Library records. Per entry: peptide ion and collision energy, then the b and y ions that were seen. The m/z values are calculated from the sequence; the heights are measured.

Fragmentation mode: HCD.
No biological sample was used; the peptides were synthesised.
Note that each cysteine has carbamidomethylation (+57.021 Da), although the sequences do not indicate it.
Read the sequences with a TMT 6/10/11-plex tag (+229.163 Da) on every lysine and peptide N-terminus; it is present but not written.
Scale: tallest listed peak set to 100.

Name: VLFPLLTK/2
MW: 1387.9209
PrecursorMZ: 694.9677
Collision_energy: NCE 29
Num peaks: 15
329.239 37 b1+
376.276 10 y1+
400.776 2 y5++
442.323 42 b2+
474.310 3 y6++
477.323 10 y2+
589.391 82 b3+
590.407 16 y3+
703.492 6 y4+
799.528 12 b5+
800.544 100 y5+
912.612 9 b6+
947.613 38 y6+
1013.660 7 b7+
1060.697 36 y7+

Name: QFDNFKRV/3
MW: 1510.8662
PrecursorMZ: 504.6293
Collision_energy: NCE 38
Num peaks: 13
120.081 26 imm(F)
274.187 2 y2+
358.229 28 b1+
389.760 3 y4++
446.782 97 y5++
504.295 32 y6++
505.297 100 b2+
577.830 8 y7++
619.850 18 b6++
620.324 68 b3+
734.367 11 b4+
881.435 2 b5+
1154.652 1 y7+

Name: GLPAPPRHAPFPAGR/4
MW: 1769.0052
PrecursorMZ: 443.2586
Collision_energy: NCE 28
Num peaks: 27
175.119 5 y1+
200.619 25 y4++
232.140 4 y2+
287.192 2 b1+
303.178 13 y3+
322.679 8 y6++
352.549 5 b8+++
358.198 3 y7++
369.205 2 y10+++
376.228 12 b9+++
400.230 88 y4+
400.276 38 b2+
401.556 13 y11+++
408.579 13 b10+++
457.601 8 b11+++
459.790 6 b7++
504.778 2 y9++
528.319 28 b8++
547.299 8 y5+
553.304 26 y10++
563.838 100 b9++
568.366 24 b4+
601.831 44 y11++
612.364 3 b10++
637.349 4 y12++
644.352 6 y6+
685.898 15 b11++

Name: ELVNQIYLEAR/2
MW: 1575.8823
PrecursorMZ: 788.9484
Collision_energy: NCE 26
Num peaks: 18
175.119 27 y1+
246.156 100 y2+
359.213 46 b1+
375.199 6 y3+
472.297 32 b2+
571.365 41 b3+
651.346 13 y5+
685.408 13 b4+
764.430 11 y6+
813.467 17 b5+
926.551 32 b6+
1006.532 31 y8+
1089.614 26 b7+
1105.600 22 y9+
1202.698 20 b8+
1218.684 28 y10+
1331.741 49 b9+
1402.778 22 b10+

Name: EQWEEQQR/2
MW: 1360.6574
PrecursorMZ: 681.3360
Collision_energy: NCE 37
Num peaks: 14
175.119 82 y1+
303.178 14 y2+
359.213 69 b1+
431.236 49 y3+
487.271 76 b2+
560.279 52 y4+
673.351 70 b3+
689.321 21 y5+
802.393 100 b4+
875.401 38 y6+
931.436 83 b5+
1003.459 49 y7+
1059.495 40 b6+
1187.553 28 b7+

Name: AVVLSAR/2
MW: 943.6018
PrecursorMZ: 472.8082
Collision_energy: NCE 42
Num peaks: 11
175.119 100 y1+
246.156 19 y2+
301.207 50 b1+
333.188 10 y3+
400.276 83 b2+
446.272 10 y4+
499.344 94 b3+
545.341 11 y5+
612.428 33 b4+
644.409 12 y6+
699.460 14 b5+